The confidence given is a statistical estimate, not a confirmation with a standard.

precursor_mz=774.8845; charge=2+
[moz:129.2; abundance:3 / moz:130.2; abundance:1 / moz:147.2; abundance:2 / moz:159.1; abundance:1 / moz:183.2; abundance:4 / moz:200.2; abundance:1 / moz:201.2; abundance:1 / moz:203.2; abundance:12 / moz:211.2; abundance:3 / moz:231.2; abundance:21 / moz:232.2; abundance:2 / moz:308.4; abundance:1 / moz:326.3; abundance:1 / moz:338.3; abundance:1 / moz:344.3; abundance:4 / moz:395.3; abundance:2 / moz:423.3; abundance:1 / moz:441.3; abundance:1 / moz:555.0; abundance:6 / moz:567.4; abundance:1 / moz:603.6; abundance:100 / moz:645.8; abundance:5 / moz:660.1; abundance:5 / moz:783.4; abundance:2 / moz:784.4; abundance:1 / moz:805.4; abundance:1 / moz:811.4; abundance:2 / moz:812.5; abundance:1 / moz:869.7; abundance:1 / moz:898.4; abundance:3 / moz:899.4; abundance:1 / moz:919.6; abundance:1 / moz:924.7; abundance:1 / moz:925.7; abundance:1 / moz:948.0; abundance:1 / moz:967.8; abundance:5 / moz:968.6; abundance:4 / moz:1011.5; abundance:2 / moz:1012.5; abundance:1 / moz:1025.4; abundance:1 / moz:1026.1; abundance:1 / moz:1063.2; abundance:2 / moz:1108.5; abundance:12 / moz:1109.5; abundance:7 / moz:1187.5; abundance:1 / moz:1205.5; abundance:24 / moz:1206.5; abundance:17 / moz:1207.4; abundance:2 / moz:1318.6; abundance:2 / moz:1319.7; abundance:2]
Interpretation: MVLPPIDSEGDTFK
Estimated probability: 99%
Modifications: none; Elemental formula: C69H109N15O23S; Calculated monoisotopic mass: 1547.7541 Da; Precursor mass error: +0.2 ppm; Share of listed intensity explained: 80%; Bonds covered: 7 of 13; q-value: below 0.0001; Source protein: MAP/microtubule affinity-regulating kinase 3 (Mark3, A0A1Y7VNZ6); Residues: 567-580; Observed mass: 1547.754 Da; Residues whose order the peaks leave open: M1-V2, P5-I6, S8-D11, T12-F13
Fragment matches:
- y_1-H2O, 129.2
- y_1, 147.2
- a_2, 203.2
- b_2, 231.2
- b_3, 344.3
- y_3, 395.3
- y_10 2+, 555.0
- y_11 2+, 603.6
- y_12 2+, 660.1
- y_7, 783.4
- y_7 iso1, 784.4
- y_8, 898.4
- y_8 iso1, 899.4
- y_10, 1108.5
- y_10 iso1, 1109.5
- y_11, 1205.5
- y_11 iso1, 1206.5
- y_12, 1318.6
- y_12 iso1, 1319.7

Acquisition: The sample was taken from Mus musculus. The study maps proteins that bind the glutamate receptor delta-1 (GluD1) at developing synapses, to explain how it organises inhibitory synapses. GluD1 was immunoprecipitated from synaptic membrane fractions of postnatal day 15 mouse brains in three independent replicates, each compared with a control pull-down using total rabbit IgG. Recorded for this sample: strain: Swiss; material: brain synaptic membrane fraction; time: postnatal day 15; extract: immunoprecipitation, on-bead tryptic digest. The enzyme used for digestion was trypsin. Instrument and fragmentation method: Orbitrap Fusion Lumos, HCD. Fragments were measured at unit resolution, so match them within 0.5 m/z.